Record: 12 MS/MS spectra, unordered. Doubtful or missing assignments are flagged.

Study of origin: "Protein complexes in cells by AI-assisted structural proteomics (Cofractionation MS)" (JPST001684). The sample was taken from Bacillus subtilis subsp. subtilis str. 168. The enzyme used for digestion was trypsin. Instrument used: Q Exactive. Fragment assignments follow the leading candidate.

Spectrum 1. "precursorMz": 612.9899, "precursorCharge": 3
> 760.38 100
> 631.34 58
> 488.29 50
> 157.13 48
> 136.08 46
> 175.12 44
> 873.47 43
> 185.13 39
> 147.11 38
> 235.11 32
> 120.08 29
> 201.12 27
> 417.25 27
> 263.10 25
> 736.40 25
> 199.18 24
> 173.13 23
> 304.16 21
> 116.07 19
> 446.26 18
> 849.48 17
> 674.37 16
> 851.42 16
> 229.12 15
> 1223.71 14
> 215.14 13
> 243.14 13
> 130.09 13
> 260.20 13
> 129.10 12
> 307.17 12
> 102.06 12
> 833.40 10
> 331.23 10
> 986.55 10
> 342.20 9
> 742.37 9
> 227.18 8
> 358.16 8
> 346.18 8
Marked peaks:
y1+ 175.12
y2+ 304.16
y3+ 417.25
y4+ 488.29
y5+ 631.34
y6+ 760.38
y7+ 873.47
y8+ 986.55
b2+ 201.12
b8+ 851.42
y5-H2O++ 307.17
y6-H2O+ 742.37
b3-H2O+ 346.18
b8-H2O+ 833.40
a2+ 173.13
int. AI-CO 157.13
int. AI 185.13
int. LL-CO 199.18
int. LE-CO 215.14
int. LL 227.18
int. LD 229.12
int. YA 235.11
int. LE 243.14
int. LDL 342.20
imm(E) 102.06
imm(Y) 136.08
What it could be:
1. LSYATSLDLLEE(me)AIER (90%)
Modified residues: methylation on E12
Chemical formula: C81H133N19O29
Calculated mass: 1835.9517 Da

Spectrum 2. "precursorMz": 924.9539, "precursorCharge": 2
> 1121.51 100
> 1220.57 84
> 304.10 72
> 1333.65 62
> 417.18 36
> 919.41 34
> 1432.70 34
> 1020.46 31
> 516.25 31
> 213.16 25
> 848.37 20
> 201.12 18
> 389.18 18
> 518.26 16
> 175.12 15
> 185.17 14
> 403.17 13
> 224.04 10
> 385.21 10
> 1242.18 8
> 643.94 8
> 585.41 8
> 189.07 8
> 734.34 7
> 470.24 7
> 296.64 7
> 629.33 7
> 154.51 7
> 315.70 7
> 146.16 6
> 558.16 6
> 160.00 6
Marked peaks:
y1+ 175.12
y4+ 518.26
y7+ 848.37
y8+ 919.41
y9+ 1020.46
y10+ 1121.51
y11+ 1220.57
y12+ 1333.65
b2+ 189.07
b3+ 304.10
b4+ 417.18
b5+ 516.25
b6+ 629.33
a4+ 389.18
int. IV-CO 185.17
int. VT 201.12
int. IV 213.16
What it could be:
1. GMDIVIVTTANTDE(me)EAR (45%)
2. GMDIVIVTTANTDEE(me)AR (45%)
The site of the modification is ambiguous.

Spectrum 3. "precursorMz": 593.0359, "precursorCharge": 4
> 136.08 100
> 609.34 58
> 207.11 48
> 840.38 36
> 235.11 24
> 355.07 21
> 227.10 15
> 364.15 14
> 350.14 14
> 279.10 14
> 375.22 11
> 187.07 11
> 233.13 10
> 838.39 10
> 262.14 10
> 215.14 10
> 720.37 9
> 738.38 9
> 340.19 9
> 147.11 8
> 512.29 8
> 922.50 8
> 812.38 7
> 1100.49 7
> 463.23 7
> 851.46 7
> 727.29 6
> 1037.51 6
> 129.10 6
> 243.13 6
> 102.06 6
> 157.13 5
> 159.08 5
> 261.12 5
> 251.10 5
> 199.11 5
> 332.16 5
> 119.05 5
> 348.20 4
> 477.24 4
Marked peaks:
y1+ 147.11
y2+ 262.14
y3+ 375.22
y4+ 512.29
y5+ 609.34
y6+ 738.38
y7+ 851.46
y8+ 922.50
b3+ 364.15
b4+ 477.24
b7+ 838.39
y1-H2O+ 129.10
y6-H2O+ 720.37
a2+ 207.11
int. DA-CO 159.08
int. DA 187.07
int. EP-CO 199.11
int. EL-CO 215.14
int. EP 227.10
int. PY-CO 233.13
int. EL 243.13
int. YD-CO 251.10
int. PY 261.12
int. YD 279.10
int. PYA 332.16
int. ELP 340.19
int. PHI 348.20
int. AYD 350.14
int. PHID 463.23
imm(E) 102.06
imm(Y) 136.08
What it could be:
1. AYELPELPYAYDALEPHIDK + a sodium ion in place of a proton (+21.982 Da) (site open) (90%)

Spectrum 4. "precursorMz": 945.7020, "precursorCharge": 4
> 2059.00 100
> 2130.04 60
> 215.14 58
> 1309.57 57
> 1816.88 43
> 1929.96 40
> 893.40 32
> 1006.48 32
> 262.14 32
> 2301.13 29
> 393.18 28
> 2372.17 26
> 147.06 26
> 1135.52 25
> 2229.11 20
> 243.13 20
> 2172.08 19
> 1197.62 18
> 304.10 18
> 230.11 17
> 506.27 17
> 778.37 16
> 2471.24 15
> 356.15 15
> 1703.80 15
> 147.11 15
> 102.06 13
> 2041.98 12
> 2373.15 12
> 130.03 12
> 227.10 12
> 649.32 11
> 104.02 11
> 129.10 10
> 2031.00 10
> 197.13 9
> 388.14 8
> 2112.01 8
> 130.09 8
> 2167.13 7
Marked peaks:
y1+ 147.11
y2+ 262.14
y3+ 393.18
y4+ 506.27
y5+ 649.32
y6+ 778.37
y7+ 893.40
y8+ 1006.48
y9+ 1135.52
y10+ 1309.57
b2+ 243.13
b17+ 2059.00
b18+ 2172.08
b19+ 2301.13
b20+ 2372.17
b21+ 2471.24
y1-H2O+ 129.10
y1-NH3+ 130.09
y14-H2O+ 1703.80
y15-H2O+ 1816.88
b17-NH3+ 2041.98
a1+ 102.06
a2+ 215.14
a17+ 2031.00
int. PE 227.10
int. C[+71.0371]E 304.10
int. PEE 356.15
int. DEE[+14.0157] 388.14
What it could be:
1. EIPEEYKEQAEELRNSLIEAVC[+71.0371]ELDEE[+14.0157]LMDK (35%)

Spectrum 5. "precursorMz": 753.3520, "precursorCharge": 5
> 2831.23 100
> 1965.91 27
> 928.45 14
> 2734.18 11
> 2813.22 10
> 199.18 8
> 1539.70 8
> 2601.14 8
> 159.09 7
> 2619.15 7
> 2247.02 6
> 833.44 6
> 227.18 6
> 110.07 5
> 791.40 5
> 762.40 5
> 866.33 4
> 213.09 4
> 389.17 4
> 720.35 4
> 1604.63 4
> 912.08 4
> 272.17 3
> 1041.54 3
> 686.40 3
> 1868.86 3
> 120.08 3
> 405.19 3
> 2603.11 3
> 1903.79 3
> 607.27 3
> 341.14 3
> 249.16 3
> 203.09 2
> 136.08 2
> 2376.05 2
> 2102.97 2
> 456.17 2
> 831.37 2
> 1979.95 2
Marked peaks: -
What it could be: no peptide assigned

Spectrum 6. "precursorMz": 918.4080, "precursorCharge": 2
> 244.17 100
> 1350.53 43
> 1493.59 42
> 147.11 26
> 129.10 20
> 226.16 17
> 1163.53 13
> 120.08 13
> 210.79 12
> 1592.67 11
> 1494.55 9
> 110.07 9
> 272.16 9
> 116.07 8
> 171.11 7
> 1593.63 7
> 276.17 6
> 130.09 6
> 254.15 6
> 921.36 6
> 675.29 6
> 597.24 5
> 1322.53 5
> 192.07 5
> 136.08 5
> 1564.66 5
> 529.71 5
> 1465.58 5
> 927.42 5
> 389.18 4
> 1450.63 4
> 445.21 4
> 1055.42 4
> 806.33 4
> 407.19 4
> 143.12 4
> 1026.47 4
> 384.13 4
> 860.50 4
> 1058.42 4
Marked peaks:
y1+ 147.11
y2+ 244.17
b4+ 407.19
b6+ 675.29
b7+ 806.33
b8+ 921.36
b9+ 1058.42
b9++ 529.71
b11+ 1350.53
b12+ 1493.59
b13+ 1592.67
y1-H2O+ 129.10
y1-NH3+ 130.09
y2-H2O+ 226.16
b4-H2O+ 389.18
a11+ 1322.53
a12+ 1465.58
a13+ 1564.66
int. HMD 384.13
imm(H) 110.07
imm(F) 120.08
imm(Y) 136.08
What it could be:
1. GTFTMHMDHYEE(me)VPK (55%)
2. GTFTMHMDHYE(me)EVPK (35%)
The site of the modification is ambiguous.

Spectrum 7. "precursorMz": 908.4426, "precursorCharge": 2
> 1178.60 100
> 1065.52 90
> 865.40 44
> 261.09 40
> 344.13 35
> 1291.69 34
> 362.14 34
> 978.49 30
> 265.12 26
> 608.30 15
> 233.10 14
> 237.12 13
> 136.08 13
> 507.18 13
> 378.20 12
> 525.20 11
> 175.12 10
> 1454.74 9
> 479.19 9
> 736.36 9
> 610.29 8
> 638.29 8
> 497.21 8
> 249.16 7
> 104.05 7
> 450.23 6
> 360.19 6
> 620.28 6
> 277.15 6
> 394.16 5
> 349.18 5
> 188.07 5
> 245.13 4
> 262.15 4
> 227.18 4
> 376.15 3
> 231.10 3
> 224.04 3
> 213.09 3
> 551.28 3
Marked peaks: -
What it could be: no peptide assigned

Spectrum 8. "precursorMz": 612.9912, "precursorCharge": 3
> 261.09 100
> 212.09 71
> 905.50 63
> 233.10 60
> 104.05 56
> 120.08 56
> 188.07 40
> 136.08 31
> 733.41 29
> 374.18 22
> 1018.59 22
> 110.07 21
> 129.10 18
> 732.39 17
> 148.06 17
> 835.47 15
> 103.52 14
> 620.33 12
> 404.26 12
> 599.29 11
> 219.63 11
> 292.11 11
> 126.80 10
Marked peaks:
y3+ 404.26
y5+ 620.33
y6+ 733.41
y8+ 905.50
y9+ 1018.59
y13++ 732.39
b2+ 261.09
b3+ 374.18
y1-H2O+ 129.10
a2+ 233.10
imm(M) 104.05
What it could be:
1. MEILNSMLATLSESR(me)K (30%)
2. MEILNSMLATLSE(me)SRK (10%)
The site of the modification is ambiguous.

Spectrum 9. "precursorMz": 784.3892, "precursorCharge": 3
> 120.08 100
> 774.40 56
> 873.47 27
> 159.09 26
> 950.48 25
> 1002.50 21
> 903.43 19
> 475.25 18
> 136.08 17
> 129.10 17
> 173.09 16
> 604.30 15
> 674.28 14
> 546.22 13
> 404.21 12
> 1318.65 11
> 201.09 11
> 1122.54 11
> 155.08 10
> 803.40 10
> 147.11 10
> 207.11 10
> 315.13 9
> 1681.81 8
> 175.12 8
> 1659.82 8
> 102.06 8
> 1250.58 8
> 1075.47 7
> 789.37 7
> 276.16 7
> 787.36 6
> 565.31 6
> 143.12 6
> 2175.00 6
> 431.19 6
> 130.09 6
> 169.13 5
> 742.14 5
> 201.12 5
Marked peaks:
y1+ 175.12
y7+ 903.43
y8+ 1002.50
b7+ 803.40
b8+ 950.48
b10+ 1250.58
imm(F) 120.08
imm(Y) 136.08
imm(W) 159.09
What it could be:
1. RPDYISAFWNVVNWDE(me)VAR (25%)
2. RPDYISAFWNVVNWD(me)EVAR (10%)
The site of the modification is ambiguous.

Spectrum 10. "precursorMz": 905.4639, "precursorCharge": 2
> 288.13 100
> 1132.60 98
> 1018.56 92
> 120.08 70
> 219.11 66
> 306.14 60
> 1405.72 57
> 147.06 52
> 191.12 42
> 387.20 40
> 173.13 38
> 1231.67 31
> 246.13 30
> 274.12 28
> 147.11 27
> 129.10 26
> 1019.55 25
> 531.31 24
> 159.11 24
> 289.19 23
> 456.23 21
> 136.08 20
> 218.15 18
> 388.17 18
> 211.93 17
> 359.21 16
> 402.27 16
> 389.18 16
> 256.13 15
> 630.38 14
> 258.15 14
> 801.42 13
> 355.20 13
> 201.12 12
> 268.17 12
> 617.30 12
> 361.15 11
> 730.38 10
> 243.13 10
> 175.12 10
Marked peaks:
y1+ 147.11
y2+ 218.15
y3+ 289.19
y4+ 402.27
y5+ 531.31
y6+ 630.38
y9+ 1018.56
y10+ 1132.60
y11+ 1231.67
y12+ 1405.72
b2+ 219.11
b3+ 306.14
y1-H2O+ 129.10
y2-NH3+ 201.12
b3-H2O+ 288.13
b4-H2O+ 387.20
a2+ 191.12
int. EL 243.13
int. VC[+71.0371]-CO 246.13
int. ASV 258.15
int. VC[+71.0371] 274.12
int. SVC[+71.0371] 361.15
int. C[+71.0371]VN 388.17
int. PTW[+3.9949] 389.18
int. PTW[+3.9949]VE 617.30
int. PTW[+3.9949]VEL 730.38
imm(F) 120.08
What it could be:
1. FASVC[+71.0371]VNPTW[+3.9949]VELAAK (40%)

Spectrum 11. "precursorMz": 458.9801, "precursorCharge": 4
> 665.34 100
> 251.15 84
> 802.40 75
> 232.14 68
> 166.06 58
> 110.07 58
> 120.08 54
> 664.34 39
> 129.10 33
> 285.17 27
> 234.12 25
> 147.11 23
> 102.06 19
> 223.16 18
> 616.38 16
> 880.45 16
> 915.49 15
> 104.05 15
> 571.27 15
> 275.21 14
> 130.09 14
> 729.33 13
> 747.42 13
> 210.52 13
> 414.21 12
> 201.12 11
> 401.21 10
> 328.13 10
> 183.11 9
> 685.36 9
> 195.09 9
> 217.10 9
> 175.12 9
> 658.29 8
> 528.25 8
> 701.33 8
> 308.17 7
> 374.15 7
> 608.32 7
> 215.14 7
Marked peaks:
y1+ 147.11
y2+ 275.21
y5+ 616.38
y6+ 747.42
b2+ 285.17
b3+ 414.21
b5+ 658.29
b6+ 729.33
y1-H2O+ 129.10
y1-NH3+ 130.09
a6+ 701.33
int. MNQ 374.15
imm(E) 102.06
imm(M) 104.05
imm(F) 120.08
What it could be:
1. RQEN(-nh3)FAEEVMNQVKK (50%)

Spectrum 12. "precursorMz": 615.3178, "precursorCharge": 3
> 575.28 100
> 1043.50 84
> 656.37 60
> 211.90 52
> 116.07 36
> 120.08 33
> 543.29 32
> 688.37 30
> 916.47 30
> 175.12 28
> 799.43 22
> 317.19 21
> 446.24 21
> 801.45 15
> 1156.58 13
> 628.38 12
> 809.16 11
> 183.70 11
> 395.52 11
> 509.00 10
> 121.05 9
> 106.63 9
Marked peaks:
y1+ 175.12
y3+ 317.19
y4+ 446.24
y5+ 575.28
y6+ 688.37
y7+ 801.45
y8+ 916.47
b5+ 543.29
b6+ 656.37
b7+ 799.43
b9+ 1043.50
b10+ 1156.58
a6+ 628.38
What it could be:
1. RGDITIE(me)EDLIEEAAR (85%)
Modified residues: methylation on E7
Chemical formula: C77H130N22O30
Calculated mass: 1842.9323 Da